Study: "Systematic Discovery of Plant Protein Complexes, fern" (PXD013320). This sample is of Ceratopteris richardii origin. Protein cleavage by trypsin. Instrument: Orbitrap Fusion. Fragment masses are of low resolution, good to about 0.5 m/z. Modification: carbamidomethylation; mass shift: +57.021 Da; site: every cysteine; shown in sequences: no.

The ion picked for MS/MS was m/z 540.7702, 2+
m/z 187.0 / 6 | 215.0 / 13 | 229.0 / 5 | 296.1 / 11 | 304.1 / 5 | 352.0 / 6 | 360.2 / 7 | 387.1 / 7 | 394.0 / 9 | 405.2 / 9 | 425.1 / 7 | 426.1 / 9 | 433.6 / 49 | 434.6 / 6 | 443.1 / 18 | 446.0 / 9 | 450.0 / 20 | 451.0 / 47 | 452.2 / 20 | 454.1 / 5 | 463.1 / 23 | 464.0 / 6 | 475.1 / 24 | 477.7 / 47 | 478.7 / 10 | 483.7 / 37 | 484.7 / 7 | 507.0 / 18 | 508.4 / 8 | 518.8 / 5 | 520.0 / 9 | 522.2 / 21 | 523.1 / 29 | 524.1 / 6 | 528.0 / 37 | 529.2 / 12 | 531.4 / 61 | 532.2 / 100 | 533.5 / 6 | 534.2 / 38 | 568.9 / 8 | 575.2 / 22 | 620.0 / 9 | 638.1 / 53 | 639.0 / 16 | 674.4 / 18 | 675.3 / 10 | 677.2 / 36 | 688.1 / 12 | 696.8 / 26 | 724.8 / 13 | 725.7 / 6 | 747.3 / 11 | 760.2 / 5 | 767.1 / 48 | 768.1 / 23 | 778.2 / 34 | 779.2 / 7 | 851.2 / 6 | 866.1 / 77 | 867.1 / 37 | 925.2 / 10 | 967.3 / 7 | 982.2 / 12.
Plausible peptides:
1. LTVEYDNAR: very high
Mods: none | Monoisotopic mass: 1079.5247 Da | Error: +1.0 ppm | Bond coverage: 6 of 8 | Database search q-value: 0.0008 | Source protein: Uncharacterized protein (KP509_03G036700, A0A8T2UYU1) | Precursor neutral mass: 1079.526 Da | Stretches of unproven order: N7-R9
Assigned peaks:
* 360.2 = y3
* 475.1 = y4
* 638.1 = y5
* 767.1 = y6
* 866.1 = y7
* 433.6 = y7²⁺
* 967.3 = y8
* 215.0 = b2
* 443.1 = b4
* 425.1 = b4-H2O
* 187.0 = a2
* 531.4 = parent-H2O²⁺
* 639.0 = y5 M+1
* 768.1 = y6 M+1
* 867.1 = y7 M+1